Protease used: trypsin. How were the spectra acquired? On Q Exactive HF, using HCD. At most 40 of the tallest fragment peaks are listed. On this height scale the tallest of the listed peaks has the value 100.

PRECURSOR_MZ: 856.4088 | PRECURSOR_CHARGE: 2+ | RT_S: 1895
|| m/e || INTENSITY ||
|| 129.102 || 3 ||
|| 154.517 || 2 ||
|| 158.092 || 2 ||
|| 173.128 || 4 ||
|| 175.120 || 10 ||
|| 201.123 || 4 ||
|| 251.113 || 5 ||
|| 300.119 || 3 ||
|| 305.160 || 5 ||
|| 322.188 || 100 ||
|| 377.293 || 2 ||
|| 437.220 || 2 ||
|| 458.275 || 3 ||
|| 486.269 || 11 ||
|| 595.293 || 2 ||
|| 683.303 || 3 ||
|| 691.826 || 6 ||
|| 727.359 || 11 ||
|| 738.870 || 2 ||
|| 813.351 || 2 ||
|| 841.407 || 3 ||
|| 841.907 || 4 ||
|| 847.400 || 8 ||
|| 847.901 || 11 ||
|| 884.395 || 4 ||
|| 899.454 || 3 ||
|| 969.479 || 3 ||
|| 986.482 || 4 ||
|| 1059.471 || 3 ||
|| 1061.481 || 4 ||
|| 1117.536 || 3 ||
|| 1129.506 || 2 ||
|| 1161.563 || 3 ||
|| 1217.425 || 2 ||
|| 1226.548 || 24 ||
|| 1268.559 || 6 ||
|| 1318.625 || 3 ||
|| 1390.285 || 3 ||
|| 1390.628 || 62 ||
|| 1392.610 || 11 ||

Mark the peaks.
y(1)-NH3 at 158.092, a(2) at 173.128, y(1) at 175.120, b(2) at 201.123, y(2)-NH3 at 305.160, y(2) at 322.188, y(3) at 437.220, a(4) at 458.275, b(4) at 486.269, y(5) at 595.293, y(13)-NH3 2+ at 683.303, y(13) 2+ at 691.826, y(7) at 813.351, prec-H2O 2+ at 847.400, prec-NH3 2+ at 847.901, y(8) at 884.395, b(9) at 899.454, b(10)-NH3 at 969.479, b(10) at 986.482, b(11) at 1117.536, y(11) at 1129.506, y(12) at 1226.548, b(14) at 1390.628

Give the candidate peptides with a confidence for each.
SLERPASSASMASDFR (confidence 0.99)